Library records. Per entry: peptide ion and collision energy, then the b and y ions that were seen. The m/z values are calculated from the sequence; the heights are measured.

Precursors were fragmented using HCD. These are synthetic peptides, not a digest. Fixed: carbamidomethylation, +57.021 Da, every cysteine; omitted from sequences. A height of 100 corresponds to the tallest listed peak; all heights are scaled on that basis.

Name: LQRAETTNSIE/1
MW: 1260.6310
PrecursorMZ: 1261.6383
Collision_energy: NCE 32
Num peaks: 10
242.150 46 b2
398.251 80 b3
469.288 19 b4
598.331 100 b5
699.378 15 b6
800.426 15 b7
914.469 38 b8
1001.501 54 b9
1020.496 27 y9
1114.585 74 b10

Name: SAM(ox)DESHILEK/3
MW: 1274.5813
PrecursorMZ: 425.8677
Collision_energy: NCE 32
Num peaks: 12
147.113 100 y1
159.076 91 b2
276.155 30 y2
363.711 15 y6++
389.239 43 y3
485.746 39 y8++
502.324 26 y4
559.263 44 y9++
639.382 25 y5
726.414 38 y6
855.457 20 y7
970.484 18 y8

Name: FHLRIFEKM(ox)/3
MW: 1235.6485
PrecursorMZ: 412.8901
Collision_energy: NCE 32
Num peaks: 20
166.053 86 y1
277.664 13 b4++
285.135 100 b2
285.633 2 y4++
294.148 23 y2
334.206 17 b5++
398.219 10 b3
407.740 15 b6++
420.226 8 y6++
423.191 7 y3
476.768 59 y7++
545.297 40 y8++
554.320 11 b4
570.259 6 y4
667.404 22 b5
683.343 2 y5
814.472 12 b6
839.444 6 y6
943.515 9 b7
952.528 4 y7

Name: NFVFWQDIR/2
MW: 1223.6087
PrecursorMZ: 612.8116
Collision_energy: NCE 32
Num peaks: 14
175.119 9 y1
262.119 55 b2
288.203 54 y2
359.188 2 y5++
361.187 47 b3
403.230 6 y3
432.722 2 y6++
508.255 1 b4
531.289 16 y4
694.335 1 b5
717.368 42 y5
864.436 100 y6
963.505 58 y7
1110.573 1 y8

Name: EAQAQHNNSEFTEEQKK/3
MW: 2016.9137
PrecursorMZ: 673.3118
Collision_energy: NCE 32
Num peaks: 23
147.113 17 y1
201.087 16 b2
275.208 19 y2
329.146 11 b3
381.703 14 y6++
403.266 14 y3
455.237 31 y7++
490.713 9 b9++
532.309 28 y4
620.296 5 y10++
661.352 38 y5
677.318 6 y11++
745.847 36 y12++
762.399 87 y6
809.876 12 y13++
845.395 65 y14++
893.386 13 b8
909.468 100 y7
944.943 10 y16++
1038.510 22 y8
1109.461 10 b10
1125.542 20 y9
1353.628 6 y11